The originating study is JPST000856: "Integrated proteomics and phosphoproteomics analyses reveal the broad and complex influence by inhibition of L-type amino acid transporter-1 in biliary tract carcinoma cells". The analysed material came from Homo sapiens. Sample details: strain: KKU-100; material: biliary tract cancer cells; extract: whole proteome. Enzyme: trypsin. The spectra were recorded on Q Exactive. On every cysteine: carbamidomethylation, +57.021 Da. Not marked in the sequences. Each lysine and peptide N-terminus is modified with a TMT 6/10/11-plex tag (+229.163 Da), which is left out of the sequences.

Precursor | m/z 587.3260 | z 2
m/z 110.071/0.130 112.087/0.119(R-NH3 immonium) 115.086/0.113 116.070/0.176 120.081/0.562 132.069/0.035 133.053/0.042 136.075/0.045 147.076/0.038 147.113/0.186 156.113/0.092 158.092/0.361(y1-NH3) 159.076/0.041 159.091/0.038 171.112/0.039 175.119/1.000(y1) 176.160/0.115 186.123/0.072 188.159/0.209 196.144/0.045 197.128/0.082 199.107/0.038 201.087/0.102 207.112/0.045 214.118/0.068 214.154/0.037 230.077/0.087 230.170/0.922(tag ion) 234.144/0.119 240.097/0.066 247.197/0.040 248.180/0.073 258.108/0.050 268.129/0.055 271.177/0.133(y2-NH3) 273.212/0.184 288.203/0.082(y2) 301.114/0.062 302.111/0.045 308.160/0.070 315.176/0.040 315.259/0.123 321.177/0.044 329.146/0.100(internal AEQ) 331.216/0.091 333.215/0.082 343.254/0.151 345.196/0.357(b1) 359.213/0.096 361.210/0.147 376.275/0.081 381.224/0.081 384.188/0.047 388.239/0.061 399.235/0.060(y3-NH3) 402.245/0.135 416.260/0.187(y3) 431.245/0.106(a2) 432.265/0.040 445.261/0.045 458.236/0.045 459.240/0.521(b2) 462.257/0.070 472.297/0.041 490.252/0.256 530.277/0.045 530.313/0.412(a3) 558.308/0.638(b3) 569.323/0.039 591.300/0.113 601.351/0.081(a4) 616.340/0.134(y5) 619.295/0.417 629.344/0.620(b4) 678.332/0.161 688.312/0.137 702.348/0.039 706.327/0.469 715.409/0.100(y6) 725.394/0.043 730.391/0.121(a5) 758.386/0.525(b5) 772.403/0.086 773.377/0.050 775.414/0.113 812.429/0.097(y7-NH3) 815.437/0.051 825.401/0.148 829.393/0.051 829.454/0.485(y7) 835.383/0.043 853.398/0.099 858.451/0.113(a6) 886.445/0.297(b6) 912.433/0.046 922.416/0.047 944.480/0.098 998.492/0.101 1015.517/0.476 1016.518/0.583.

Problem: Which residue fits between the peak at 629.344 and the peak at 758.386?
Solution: For a gap of 129.042, the match is glutamate (E), with residue mass 129.043.

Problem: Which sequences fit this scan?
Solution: DNVAEQLR (confidence 99%)